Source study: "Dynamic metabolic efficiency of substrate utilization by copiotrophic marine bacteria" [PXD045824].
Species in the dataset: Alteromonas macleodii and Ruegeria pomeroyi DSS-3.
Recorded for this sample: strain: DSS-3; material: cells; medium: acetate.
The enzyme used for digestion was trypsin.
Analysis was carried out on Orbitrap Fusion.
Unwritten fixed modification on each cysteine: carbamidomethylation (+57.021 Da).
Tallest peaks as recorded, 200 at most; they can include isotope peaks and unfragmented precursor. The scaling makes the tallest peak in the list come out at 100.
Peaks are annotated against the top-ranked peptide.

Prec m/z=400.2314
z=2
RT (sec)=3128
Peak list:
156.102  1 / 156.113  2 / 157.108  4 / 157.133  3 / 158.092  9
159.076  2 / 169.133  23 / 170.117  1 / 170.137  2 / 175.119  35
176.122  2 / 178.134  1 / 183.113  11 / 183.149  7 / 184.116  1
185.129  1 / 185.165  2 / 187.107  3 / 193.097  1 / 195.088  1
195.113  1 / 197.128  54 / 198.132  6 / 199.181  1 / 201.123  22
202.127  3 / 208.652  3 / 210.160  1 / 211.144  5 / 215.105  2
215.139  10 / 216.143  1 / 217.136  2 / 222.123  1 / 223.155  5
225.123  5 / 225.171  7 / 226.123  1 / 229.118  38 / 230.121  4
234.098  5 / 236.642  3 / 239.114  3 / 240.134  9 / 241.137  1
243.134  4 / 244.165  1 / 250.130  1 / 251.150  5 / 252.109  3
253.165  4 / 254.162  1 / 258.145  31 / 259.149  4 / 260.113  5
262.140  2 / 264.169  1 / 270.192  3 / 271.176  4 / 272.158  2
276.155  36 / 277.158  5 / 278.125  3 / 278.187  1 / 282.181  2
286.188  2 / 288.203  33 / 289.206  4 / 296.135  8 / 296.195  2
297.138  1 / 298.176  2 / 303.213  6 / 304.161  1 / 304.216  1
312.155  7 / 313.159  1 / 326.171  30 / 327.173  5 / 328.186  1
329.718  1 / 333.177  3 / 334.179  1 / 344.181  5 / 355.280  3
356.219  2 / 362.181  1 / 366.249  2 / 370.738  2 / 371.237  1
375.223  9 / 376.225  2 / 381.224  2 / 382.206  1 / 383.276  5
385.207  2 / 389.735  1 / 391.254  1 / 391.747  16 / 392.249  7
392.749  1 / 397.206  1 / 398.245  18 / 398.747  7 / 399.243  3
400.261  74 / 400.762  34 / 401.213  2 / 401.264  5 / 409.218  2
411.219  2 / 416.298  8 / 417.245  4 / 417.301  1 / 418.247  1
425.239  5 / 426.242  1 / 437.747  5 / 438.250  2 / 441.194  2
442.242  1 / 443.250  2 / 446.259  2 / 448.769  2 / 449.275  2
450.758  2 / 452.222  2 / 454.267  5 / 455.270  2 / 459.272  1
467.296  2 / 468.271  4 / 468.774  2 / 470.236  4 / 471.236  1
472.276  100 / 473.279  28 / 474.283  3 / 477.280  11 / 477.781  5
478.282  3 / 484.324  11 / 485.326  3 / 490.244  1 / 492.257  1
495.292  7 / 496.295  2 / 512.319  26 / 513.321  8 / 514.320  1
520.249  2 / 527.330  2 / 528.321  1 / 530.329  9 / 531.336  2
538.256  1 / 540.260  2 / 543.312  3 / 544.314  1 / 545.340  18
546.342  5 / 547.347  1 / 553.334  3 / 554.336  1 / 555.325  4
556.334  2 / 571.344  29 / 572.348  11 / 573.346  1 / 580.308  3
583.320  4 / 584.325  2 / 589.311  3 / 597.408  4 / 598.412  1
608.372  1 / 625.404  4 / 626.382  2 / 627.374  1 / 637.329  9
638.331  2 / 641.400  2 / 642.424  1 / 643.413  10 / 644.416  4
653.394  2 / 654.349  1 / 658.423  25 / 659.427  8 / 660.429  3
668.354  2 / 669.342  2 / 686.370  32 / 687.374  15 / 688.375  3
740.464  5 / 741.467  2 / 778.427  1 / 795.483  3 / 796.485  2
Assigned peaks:
ion	m/z
y4+	472.276
b2+	229.118
y2+	276.155
y6+	686.370
y2-H2O+	258.145
int(PVE)	326.171
y5+	571.344
y4+ isotope	473.279
a2+	201.123
y6+ isotope	687.374
y5+ isotope	572.348
y3+	375.223
int(DVP)	312.155
int(PVE) isotope	327.173
y4-H2O+	454.267
b4+	425.239
y2+ isotope	277.158
b2+ isotope	230.121
y2-H2O+ isotope	259.149
y6+ 2nd isotope	688.375
y4+ 2nd isotope	474.283
y5-H2O+	553.334
a2+ isotope	202.127
y4++	236.642
y3+ isotope	376.225
int(VPV)	296.195
y4-H2O+ isotope	455.270
y6-H2O+	668.354
y6-NH3+	669.342
b3+	328.186
int(DVP) isotope	313.159
b4+ isotope	426.242
y5+ 2nd isotope	573.346
y5-H2O+ isotope	554.336
Rank 1: IDVPVEK
Probability: 99%
Formula: C36H62N8O12
Theoretical neutral mass: 798.4487 Da
Error: -0.6 ppm
Intensity explained: 35%
Bond coverage: 5 of 6
Source protein: Kinase, pfkB family (SPO3582, Q5LMI1)